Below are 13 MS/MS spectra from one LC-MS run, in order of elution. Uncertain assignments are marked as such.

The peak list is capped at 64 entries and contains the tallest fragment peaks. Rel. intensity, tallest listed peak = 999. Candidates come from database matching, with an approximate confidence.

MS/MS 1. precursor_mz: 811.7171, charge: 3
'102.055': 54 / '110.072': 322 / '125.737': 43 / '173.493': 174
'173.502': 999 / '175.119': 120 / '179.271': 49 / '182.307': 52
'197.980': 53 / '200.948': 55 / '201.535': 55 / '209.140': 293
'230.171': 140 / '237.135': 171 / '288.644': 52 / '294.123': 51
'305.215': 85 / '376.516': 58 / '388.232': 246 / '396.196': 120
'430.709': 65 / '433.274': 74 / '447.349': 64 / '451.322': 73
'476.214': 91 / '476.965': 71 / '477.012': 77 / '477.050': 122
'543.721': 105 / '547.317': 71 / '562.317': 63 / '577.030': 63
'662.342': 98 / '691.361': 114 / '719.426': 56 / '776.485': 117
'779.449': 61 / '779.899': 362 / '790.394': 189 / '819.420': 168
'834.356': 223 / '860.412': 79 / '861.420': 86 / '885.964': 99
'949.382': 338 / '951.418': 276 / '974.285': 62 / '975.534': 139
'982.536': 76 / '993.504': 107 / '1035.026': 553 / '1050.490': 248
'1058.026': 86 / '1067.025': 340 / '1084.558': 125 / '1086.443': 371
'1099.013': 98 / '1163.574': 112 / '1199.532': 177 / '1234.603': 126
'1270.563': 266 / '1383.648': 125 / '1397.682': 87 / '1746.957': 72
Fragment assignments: 175.119 y1 +R | 388.232 y3 +VN | 834.356 y7 | 949.382 y8 +D | 1086.443 y9 +H | 543.721 y9^2+ | 1199.532 y10 +L | 1270.563 y11 +A | 1383.648 y12 +I | 547.317 b2 +(tmtpro)-NQ | 662.342 b3 +D | 951.418 b5 +EC(cam) | 1050.490 b6 +V | 1163.574 b7 +I | 1234.603 b8 +A | 102.055 imm(E) | 110.072 imm(H) | 305.215 cleaved tag
Assignment: (tmtpro)-NQDEC(cam)VIALHDC(cam)NGDVNR (prob. 0.90)
Molecular formula: C91[13C]7H158N30[15N]2O36S2
Matched intensity: 35%
Bond coverage: 11 of 17
Measured neutral mass: 2432.129 Da

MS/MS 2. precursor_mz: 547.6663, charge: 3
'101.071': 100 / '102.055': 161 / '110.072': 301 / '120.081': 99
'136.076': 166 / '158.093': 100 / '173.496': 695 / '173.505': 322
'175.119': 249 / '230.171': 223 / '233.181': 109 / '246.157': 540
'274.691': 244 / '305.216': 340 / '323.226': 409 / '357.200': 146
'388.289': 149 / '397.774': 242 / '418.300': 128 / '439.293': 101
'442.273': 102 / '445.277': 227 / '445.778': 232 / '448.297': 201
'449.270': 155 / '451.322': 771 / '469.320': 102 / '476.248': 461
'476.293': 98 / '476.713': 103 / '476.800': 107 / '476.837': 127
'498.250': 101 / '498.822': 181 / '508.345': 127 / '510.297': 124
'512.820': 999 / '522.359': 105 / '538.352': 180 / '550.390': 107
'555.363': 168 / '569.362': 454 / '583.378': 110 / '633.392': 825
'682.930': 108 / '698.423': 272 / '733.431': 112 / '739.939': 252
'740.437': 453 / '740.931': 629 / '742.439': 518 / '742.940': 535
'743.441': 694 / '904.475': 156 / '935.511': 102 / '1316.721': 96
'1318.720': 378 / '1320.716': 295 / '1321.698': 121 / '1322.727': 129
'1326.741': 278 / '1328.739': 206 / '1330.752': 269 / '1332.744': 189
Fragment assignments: 175.119 y1 +R | 246.157 y2 +A | 476.248 y4 +TE | 904.475 y8 | 469.320 b3^2+ +(tmtpro)-K(tmtpro)LS | 583.378 b5^2+ +LD | 698.423 b7^2+ +TE | 158.093 y1-NH3 | 102.055 imm(E) | 305.216 cleaved tag
Assignment: (tmtpro)-K(tmtpro)LSLDTEAR (prob. 0.90)
Molecular formula: C59[13C]14H127N15[15N]4O22
Matched intensity: 15%
Bond coverage: 5 of 8
Measured neutral mass: 1639.977 Da

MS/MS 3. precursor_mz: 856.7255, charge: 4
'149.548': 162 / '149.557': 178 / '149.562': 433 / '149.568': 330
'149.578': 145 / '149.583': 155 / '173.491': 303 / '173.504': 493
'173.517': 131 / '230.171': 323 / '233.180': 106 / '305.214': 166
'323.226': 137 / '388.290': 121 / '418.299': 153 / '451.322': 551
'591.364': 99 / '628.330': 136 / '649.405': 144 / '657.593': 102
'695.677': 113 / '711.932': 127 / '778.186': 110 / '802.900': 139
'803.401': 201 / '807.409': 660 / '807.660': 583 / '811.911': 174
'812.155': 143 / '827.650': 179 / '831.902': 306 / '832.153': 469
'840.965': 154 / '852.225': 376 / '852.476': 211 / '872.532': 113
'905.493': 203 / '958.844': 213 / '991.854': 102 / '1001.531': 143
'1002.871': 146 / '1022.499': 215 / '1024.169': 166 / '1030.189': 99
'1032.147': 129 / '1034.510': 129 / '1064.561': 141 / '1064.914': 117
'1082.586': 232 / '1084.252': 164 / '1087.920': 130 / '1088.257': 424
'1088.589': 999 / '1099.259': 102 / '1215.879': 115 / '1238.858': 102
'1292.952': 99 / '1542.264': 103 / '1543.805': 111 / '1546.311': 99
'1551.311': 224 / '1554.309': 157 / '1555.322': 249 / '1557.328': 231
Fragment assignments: 451.322 y1 +K(tmtpro) | 649.405 y6^2+ | 1001.531 y12^2+ | 1002.871 y18^3+ | 418.299 b1 +(tmtpro)-I | 711.932 b7^2+ | 840.965 b9^2+ +EE | 905.493 b10^2+ +E | 958.844 b17^3+ | 991.854 b18^3+ +V | 852.225 p-H2O^4+ | 852.476 p-NH3^4+ | 305.214 cleaved tag
Assignment: (tmtpro)-IEENSLK(tmtpro)EEESTEGEK(tmtpro)EVK(tmtpro) (prob. 0.90)
Molecular formula: C123[13C]28H251N27[15N]8O52
Matched intensity: 20%
Bond coverage: 7 of 18
Measured neutral mass: 3422.873 Da

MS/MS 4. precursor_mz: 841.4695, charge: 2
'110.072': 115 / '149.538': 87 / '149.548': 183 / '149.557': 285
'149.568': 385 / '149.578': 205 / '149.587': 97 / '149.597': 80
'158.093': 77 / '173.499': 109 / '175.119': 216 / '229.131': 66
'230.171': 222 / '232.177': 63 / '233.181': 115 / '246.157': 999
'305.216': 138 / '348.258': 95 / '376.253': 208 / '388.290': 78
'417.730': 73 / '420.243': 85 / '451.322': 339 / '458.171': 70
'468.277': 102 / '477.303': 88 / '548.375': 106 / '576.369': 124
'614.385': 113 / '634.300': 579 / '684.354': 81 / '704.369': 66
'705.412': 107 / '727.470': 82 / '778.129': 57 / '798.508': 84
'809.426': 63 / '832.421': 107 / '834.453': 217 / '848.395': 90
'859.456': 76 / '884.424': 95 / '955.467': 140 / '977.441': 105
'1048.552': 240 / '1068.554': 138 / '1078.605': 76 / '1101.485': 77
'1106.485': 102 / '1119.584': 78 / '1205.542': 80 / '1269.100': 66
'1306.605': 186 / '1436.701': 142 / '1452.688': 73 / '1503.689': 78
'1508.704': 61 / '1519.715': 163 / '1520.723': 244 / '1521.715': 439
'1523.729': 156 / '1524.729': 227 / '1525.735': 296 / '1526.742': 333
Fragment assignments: 451.322 y1 +K(tmtpro) | 614.385 y2 +Y | 727.470 y3 +L | 798.508 y4 +A | 468.277 b1 +(tmtpro)-Y | 684.354 b3 +SE | 884.424 b5 +AE | 955.467 b6 +A | 1068.554 b7 +L | 305.216 cleaved tag
Assignment: (tmtpro)-YSEAEALYK(tmtpro) (prob. 0.90)
Molecular formula: C65[13C]14H122N12[15N]4O23
Matched intensity: 13%
Bond coverage: 6 of 8
Measured neutral mass: 1680.924 Da

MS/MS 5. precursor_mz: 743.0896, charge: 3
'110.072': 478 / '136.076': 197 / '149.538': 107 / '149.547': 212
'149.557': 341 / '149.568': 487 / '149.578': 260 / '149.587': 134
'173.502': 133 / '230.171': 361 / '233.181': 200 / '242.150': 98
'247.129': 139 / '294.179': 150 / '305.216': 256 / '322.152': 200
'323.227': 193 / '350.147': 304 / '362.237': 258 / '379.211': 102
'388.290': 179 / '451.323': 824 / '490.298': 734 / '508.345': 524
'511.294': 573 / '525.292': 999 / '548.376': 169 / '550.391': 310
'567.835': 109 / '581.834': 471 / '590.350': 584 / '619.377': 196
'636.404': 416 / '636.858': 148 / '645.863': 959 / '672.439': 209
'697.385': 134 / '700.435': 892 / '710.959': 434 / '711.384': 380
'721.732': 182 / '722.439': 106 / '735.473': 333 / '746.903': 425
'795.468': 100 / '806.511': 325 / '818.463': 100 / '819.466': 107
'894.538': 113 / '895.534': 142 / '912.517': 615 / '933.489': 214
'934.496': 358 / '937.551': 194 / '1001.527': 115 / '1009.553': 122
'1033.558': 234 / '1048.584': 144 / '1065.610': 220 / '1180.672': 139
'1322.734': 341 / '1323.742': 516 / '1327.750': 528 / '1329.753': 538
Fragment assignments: 451.323 y1 +K(tmtpro) | 508.345 y2 +G | 636.404 y3 +Q | 735.473 y4 +V | 806.511 y5 +A | 937.551 y6 +M | 1065.610 y7 +Q | 362.237 b1 +(tmtpro)-G | 490.298 b2 +Q | 700.435 b4 +PL | 912.517 b6 +PD | 525.292 b7^2+ +H | 581.834 b8^2+ +L | 645.863 b9^2+ +Q | 711.384 b10^2+ +M | 746.903 b11^2+ +A | 619.377 y3-NH3 | 1048.584 y7-NH3 | 636.858 b9-H2O^2+ | 672.439 a4 | 242.150 LQ internal | 350.147 PDH internal | 379.211 HLQ internal | 110.072 imm(H) | 305.216 cleaved tag
Assignment: (tmtpro)-GQPLPDHLQMAVQGK(tmtpro) (prob. 0.99)
Molecular formula: C86[13C]14H165N23[15N]4O27S
Matched intensity: 52%
Bond coverage: 12 of 14
Measured neutral mass: 2226.247 Da

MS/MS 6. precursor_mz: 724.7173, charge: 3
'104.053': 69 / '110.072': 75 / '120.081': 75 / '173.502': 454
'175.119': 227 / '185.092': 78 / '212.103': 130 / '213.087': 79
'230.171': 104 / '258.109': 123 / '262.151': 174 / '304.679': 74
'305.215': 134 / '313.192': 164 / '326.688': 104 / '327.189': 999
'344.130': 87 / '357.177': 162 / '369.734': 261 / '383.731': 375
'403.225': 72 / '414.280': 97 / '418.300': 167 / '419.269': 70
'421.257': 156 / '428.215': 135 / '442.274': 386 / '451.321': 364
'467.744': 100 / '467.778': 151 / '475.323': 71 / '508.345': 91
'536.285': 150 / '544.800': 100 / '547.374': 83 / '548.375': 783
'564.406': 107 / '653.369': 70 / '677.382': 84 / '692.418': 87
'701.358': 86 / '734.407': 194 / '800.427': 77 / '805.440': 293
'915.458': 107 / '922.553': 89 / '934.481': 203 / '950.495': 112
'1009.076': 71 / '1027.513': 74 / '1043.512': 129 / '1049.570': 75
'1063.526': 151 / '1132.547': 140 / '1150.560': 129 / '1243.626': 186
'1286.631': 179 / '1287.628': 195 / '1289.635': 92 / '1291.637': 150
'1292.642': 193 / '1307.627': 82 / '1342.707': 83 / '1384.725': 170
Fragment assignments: 451.321 y1 +K(tmtpro) | 548.375 y2 +P | 418.300 b1 +(tmtpro)-L | 475.323 b2 +G | 677.382 b4 +SD | 734.407 b5 +G | 805.440 b6 +A | 934.481 b7 +E | 1063.526 b8 +E | 1150.560 b9 +S | 1132.547 b9-H2O | 258.109 GAE internal | 104.053 imm(M) | 305.215 cleaved tag
Assignment: (tmtpro)-LGSDGAEESMETLPK(tmtpro) (prob. 0.90)
Molecular formula: C80[13C]14H156N18[15N]4O33S
Matched intensity: 28%
Bond coverage: 10 of 14
Measured neutral mass: 2171.130 Da

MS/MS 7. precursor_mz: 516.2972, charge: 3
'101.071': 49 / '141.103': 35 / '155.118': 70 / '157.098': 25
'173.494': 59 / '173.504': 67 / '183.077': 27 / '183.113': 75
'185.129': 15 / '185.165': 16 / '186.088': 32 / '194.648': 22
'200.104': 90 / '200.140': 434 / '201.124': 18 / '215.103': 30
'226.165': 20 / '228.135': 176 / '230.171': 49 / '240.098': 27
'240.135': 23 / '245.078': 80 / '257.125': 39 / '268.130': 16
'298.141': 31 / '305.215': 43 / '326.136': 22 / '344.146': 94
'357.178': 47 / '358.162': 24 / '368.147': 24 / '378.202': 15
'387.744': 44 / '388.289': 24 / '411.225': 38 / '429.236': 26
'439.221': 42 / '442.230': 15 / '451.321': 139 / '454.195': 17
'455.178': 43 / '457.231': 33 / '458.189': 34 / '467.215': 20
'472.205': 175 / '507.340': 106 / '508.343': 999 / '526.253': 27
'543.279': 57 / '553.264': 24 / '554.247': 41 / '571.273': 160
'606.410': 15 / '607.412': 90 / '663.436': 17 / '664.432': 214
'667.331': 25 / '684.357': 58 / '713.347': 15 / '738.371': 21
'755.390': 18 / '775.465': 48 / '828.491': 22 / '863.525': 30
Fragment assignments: 451.321 y1 +K(tmtpro) | 226.165 y1^2+ | 607.412 y2 +R | 664.432 y3 +G | 863.525 y5 +AQ | 755.390 b7 | 442.230 b8^2+ +Q | 775.465 y4-NH3 | 101.071 imm(Q) | 305.215 cleaved tag
Assignment: (ac)-AGTQQRAQGRK(tmtpro) (prob. 0.55); or anything else (prob. 0.45)
Measured neutral mass: 1545.870 Da

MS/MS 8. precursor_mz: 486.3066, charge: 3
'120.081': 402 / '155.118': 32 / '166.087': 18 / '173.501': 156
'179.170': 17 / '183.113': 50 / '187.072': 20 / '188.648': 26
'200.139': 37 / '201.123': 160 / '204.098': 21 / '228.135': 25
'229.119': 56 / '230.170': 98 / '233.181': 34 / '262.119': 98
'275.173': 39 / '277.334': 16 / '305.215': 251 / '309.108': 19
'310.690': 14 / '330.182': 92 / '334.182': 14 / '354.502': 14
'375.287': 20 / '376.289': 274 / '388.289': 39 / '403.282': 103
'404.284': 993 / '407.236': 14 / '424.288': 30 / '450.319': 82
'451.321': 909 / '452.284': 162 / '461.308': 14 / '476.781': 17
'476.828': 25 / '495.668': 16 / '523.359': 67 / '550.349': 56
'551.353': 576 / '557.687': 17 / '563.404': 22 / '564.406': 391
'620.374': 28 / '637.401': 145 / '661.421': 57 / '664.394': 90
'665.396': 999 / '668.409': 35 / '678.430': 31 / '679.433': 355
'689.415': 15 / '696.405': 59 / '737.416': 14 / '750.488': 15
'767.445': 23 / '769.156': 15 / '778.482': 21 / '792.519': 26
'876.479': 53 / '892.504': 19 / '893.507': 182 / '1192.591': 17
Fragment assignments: 451.321 y1 +K(tmtpro) | 564.406 y2 +L | 679.433 y3 +D | 792.519 y4 +I | 404.284 b1 +(tmtpro)-V | 551.353 b2 +F | 665.396 b3 +N | 778.482 b4 +I | 893.507 b5 +D | 661.421 y3-H2O | 876.479 b5-NH3 | 376.289 a1 | 523.359 a2 | 637.401 a3 | 750.488 a4 | 200.139 NI-CO internal | 201.123 ID-CO internal | 228.135 NI internal | 229.119 ID internal | 262.119 FN internal | 120.081 imm(F) | 305.215 cleaved tag
Assignment: (tmtpro)-VFNIDLK(tmtpro) (prob. 0.99)
Molecular formula: C56[13C]14H115N11[15N]4O17
Matched intensity: 79%
Bond coverage: 6 of 6
Measured neutral mass: 1455.898 Da

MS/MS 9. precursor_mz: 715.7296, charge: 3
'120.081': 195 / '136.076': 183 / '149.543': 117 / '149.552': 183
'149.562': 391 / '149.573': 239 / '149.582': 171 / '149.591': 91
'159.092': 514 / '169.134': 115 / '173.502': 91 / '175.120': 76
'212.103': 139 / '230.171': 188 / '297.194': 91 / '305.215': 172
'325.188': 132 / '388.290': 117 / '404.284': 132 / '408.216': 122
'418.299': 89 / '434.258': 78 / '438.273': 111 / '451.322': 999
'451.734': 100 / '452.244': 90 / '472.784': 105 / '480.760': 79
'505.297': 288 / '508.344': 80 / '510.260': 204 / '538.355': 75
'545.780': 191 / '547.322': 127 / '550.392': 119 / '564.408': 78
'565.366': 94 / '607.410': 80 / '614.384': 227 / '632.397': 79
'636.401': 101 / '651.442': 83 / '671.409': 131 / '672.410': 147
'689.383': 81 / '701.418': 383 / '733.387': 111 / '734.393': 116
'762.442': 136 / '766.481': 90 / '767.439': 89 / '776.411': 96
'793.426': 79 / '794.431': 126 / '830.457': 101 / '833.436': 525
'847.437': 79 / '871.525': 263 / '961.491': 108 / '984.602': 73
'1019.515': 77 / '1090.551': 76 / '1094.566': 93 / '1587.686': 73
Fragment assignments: 451.322 y1 +K(tmtpro) | 614.384 y2 +Y | 701.418 y3 +S | 871.525 y5 +GL | 984.602 y6 +L | 434.258 b1 +(tmtpro)-E | 505.297 b2 +A | 689.383 b4 +PS | 776.411 b5 +S | 833.436 b6 +G | 1019.515 b7 +W | 1090.551 b8 +A | 136.076 imm(Y) | 159.092 imm(W) | 305.215 cleaved tag
Assignment: (tmtpro)-EAPSSGWAALGLSYK(tmtpro) (prob. 0.99)
Molecular formula: C86[13C]14H155N19[15N]4O28
Matched intensity: 40%
Bond coverage: 12 of 14
Measured neutral mass: 2144.167 Da

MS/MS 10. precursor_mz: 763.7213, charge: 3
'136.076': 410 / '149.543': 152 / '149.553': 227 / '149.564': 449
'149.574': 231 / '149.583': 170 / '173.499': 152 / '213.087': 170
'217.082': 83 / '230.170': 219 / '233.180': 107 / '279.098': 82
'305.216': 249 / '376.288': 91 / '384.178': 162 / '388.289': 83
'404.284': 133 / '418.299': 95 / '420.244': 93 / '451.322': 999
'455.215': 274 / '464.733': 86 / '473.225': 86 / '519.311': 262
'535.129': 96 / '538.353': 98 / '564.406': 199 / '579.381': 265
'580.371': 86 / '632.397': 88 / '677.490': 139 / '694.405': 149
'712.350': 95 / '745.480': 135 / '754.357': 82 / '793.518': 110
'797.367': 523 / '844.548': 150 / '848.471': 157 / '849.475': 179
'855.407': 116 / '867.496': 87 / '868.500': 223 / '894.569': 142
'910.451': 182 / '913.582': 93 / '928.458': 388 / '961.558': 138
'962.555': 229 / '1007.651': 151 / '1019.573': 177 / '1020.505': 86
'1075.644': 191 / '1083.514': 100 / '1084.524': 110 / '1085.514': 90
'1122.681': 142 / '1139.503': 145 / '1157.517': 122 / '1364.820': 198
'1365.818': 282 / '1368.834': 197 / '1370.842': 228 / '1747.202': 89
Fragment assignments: 451.322 y1 +K(tmtpro) | 694.405 y3 +NE | 1019.573 y6 +PDL | 420.244 b1 +(tmtpro)-D | 797.367 b4 +FDD | 910.451 b5 +L | 1157.517 b7 +C(cam)S | 1139.503 b7-H2O | 305.216 cleaved tag
Assignment: (tmtpro)-DFDDLC(cam)SLPDLNEK(tmtpro) (prob. 0.99)
Molecular formula: C87[13C]14H159N19[15N]4O34S
Matched intensity: 23%
Bond coverage: 7 of 13
Measured neutral mass: 2288.142 Da
Looks chimeric with: (tmtpro)-VDITDLIK(tmtpro), charge 2, m/z 762.98; its peaks: 519.311 b2 | 564.406 y2 | 632.397 b3 | 677.490 y3 | 848.471 b5 | 961.558 b6

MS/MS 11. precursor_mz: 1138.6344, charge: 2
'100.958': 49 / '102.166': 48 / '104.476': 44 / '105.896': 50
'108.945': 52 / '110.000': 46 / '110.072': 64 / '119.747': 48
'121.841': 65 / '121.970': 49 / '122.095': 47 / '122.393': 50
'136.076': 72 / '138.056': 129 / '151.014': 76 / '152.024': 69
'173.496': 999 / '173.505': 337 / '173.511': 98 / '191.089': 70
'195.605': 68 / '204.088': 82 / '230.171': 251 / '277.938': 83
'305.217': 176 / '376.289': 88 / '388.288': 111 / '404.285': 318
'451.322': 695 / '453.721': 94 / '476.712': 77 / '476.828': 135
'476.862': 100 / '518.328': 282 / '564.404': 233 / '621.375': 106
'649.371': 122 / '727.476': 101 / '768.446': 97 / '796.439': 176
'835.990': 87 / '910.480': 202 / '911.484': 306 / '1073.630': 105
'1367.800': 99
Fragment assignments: 451.322 y1 +K(tmtpro) | 564.404 y2 +I | 727.476 y3 +Y | 404.285 b1 +(tmtpro)-V | 518.328 b2 +N | 649.371 b3 +M | 796.439 b4 +F | 910.480 b5 +N | 376.289 a1 | 621.375 a3 | 768.446 a4 | 136.076 imm(Y) | 305.217 cleaved tag
Assignment: (tmtpro)-VNMFNPTLEAQYIK(tmtpro) (prob. 0.99)
Molecular formula: C92[13C]14H168N20[15N]4O28S
Matched intensity: 40%
Bond coverage: 8 of 13
Measured neutral mass: 2275.254 Da

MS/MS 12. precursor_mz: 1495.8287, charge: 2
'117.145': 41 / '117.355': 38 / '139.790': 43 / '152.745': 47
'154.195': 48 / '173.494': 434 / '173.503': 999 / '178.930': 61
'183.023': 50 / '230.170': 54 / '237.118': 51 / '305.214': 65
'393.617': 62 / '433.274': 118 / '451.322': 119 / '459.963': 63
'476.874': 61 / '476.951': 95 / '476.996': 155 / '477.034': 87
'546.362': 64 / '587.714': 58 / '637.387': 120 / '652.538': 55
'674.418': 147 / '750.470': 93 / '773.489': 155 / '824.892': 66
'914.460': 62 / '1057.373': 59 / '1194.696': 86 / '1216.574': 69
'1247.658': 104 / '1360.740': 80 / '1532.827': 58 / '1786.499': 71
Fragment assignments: 451.322 y1 +K(tmtpro) | 637.387 y3 +GE | 750.470 y4 +L | 1194.696 y8 | 433.274 b1 +(tmtpro)-Q | 546.362 b2 +L | 674.418 b3 +Q | 773.489 b4 +V | 1247.658 b9 | 1360.740 b10 +I | 305.214 cleaved tag
Assignment: (tmtpro)-QLQVTNSGDIPEPITTEILGEK(tmtpro) (prob. 0.90)
Molecular formula: C119[13C]14H222N28[15N]4O44
Matched intensity: 29%
Bond coverage: 10 of 21
Measured neutral mass: 2989.643 Da

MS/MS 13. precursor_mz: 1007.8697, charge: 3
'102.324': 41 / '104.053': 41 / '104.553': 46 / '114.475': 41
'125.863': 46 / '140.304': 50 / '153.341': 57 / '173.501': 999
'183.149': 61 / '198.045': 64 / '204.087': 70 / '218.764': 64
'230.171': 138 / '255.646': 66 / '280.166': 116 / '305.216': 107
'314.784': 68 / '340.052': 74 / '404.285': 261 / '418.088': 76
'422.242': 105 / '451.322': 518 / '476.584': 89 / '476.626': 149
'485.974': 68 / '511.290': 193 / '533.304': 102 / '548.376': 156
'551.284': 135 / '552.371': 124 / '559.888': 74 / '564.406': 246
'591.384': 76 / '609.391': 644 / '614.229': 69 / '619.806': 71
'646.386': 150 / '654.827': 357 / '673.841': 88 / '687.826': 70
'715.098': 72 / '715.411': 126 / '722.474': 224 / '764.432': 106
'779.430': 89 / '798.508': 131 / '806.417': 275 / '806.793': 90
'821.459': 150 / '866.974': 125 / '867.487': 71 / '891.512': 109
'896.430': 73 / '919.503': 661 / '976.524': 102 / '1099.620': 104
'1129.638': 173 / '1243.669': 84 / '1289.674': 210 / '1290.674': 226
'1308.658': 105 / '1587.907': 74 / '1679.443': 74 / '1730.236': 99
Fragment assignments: 451.322 y1 +K(tmtpro) | 552.371 y2 +T | 609.391 y3 +G | 722.474 y4 +L | 866.974 y13^2+ | 533.304 b2 +(tmtpro)-NN | 646.386 b3 +L | 806.417 b4 +C(cam) | 919.503 b5 +L | 1129.638 b7 +PI | 1289.674 b8 +C(cam) | 591.384 y3-H2O | 891.512 a5 | 422.242 PPNI internal | 551.284 PPNIE internal | 104.053 imm(M) | 305.216 cleaved tag | 1290.674 b8 13C
Assignment: (tmtpro)-NNLC(cam)LPIC(cam)PPNIESMEILGTK(tmtpro) (prob. 0.99)
Molecular formula: C119[13C]14H223N29[15N]4O39S3
Matched intensity: 42%
Bond coverage: 10 of 20
Measured neutral mass: 3020.587 Da
Looks chimeric with: (tmtpro)-VSC(cam)LGVTDDGMAVATGSWDSFLK(tmtpro), charge 3, m/z 1008.85; its peaks: 564.406 y2 | 764.432 b4 | 798.508 y4 | 821.459 b5 | 1099.620 y6 | 1243.669 y8

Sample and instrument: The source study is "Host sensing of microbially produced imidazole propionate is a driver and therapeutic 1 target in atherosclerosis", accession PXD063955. This one is from Mus musculus. Digestion protease: trypsin. Acquired on Orbitrap Fusion with HCD.